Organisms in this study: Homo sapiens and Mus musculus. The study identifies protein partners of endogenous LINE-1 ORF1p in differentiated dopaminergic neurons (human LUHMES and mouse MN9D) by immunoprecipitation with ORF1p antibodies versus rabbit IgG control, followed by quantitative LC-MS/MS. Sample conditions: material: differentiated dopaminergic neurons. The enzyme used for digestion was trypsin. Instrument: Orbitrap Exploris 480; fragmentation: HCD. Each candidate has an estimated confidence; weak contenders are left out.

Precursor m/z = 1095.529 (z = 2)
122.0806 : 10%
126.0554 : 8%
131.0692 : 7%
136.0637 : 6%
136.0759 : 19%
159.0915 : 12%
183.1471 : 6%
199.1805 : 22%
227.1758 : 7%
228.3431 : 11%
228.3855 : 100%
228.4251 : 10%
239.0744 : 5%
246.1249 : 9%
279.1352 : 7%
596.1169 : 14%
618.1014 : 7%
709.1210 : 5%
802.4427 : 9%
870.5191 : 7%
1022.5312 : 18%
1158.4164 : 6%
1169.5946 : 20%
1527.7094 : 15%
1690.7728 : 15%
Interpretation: LISWYDNEFGYSNRVVDL
Confidence: 90%
Modified residues: none
Chemical formula: C101H144N24O31
Explained intensity: 38%
Bond coverage: 6 of 17
Source protein: Glyceraldehyde-3-phosphate dehydrogenase (GAPDH, P04406)
Protein positions: 310-327
Peptide ends: one end was not made by the enzyme
Ions assigned:
ion	m/z
immonium Y	136.0759
immonium W	159.0915
a2	199.1805
b2	227.1758
y7	802.4427
y9	1022.5312
y10	1169.5946
y13	1527.7094
y14	1690.7728